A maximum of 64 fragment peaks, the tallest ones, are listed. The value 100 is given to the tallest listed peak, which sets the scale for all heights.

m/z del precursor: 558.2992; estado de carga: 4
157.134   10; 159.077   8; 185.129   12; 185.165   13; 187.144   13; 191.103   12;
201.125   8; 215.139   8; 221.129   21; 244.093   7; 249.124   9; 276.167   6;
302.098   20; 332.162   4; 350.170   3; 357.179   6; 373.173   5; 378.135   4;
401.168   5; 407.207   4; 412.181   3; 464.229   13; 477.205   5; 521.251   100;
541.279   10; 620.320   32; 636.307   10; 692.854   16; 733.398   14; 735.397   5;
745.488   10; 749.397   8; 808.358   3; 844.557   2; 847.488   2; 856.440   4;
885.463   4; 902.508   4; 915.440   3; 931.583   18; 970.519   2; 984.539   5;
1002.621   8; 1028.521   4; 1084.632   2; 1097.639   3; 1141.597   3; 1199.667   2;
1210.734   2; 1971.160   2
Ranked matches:
  DADVKKEEINEIILVGGMTR [very high, 99%]
Modifications: none
Calculated mass: 2229.1675 Da
Matched intensity: 55%
Bond coverage: 12 of 19
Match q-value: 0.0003
Organism: Plasmodium falciparum
Neutral mass: 2229.168 Da
Fragment matches: 159.08 a2, 244.09 NE internal, 276.17 y2, 302.10 b3, 357.18 EIN internal, 373.17 a4, 401.17 b4, 407.21 y3, 464.23 y4, 521.25 y5, 620.32 y6, 636.31 b11^2, 692.85 b12^2, 733.40 y7, 749.40 b13^2, 915.44 b8, 1028.52 b9

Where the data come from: The analysed material came from Plasmodium falciparum 3D7. The study identifies proteins associated with var virulence gene regulatory elements in Plasmodium falciparum by targeting a tagged, catalytically inactive Cas9 to var promoters or introns, cross-linking, and immunoprecipitating chromatin for label-free proteomics. A non-targeted dCas9 strain served as background control, with replicate immunoprecipitations per strain. Experimental condition: strain: 3D7. For digestion, trypsin was used. The mass spectrometer used was Q Exactive HF-X, with HCD as the fragmentation method.